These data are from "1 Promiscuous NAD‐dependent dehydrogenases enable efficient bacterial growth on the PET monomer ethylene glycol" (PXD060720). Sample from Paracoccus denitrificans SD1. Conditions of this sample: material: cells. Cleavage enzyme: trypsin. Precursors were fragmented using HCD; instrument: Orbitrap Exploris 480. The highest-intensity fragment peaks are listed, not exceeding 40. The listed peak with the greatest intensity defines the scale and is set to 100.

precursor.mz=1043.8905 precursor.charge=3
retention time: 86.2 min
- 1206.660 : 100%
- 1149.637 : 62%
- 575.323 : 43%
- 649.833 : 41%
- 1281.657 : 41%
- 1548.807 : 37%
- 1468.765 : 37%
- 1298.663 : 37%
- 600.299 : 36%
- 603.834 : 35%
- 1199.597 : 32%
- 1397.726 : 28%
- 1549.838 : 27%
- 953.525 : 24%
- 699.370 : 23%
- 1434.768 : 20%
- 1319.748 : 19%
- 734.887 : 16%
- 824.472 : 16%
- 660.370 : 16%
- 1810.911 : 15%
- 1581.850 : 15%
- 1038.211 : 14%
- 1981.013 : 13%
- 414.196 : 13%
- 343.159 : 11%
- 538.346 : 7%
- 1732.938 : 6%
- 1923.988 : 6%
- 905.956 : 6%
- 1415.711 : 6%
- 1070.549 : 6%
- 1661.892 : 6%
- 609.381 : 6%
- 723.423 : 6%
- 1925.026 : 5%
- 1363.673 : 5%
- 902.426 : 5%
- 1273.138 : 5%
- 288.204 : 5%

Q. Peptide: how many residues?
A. The peptide has 29 residues.

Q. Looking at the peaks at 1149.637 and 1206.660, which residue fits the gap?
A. For a gap of 57.023, the match is glycine (G), with residue mass 57.021.

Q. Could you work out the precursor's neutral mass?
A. 3128.650 Da = 3 × (m/z − 1.00728).

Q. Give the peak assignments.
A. 288.204 y2, 538.346 y4, 609.381 y5, 723.423 y6, 824.472 y7, 953.525 y8, 1149.637 y10, 575.323 y10++, 1206.660 y11, 603.834 y11++, 1319.748 y12, 660.370 y12++, 1434.768 y13, 1548.807 y14, 1661.892 y15, 1732.938 y16, 1070.549 b10, 1199.597 b11, 600.299 b11++, 1298.663 b12, 649.833 b12++, 1397.726 b13, 699.370 b13++, 1468.765 b14, 734.887 b14++, 1581.850 b15, 1810.911 b17, 905.956 b17++, 1923.988 b18, 1981.013 b19, 1038.211 prec-NH3+++, 343.159 int(IND), 414.196 int(AIND)

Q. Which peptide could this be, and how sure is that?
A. AIIESGRN(+0.98)DIEVVAINDLGPVETNAHLLR [high, 85%]; other [very low, 15%]

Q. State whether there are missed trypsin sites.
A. After R7; 1 in total.

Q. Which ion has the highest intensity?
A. The signal at m/z 1206.660 is annotated y11: the last 11 residues (GPVETNAHLLR), charge 1+.

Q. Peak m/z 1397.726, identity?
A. The peak at m/z 1397.726 comes from b13, that is, the first 13 residues (AIIESGRNDIEVV), charge 1+.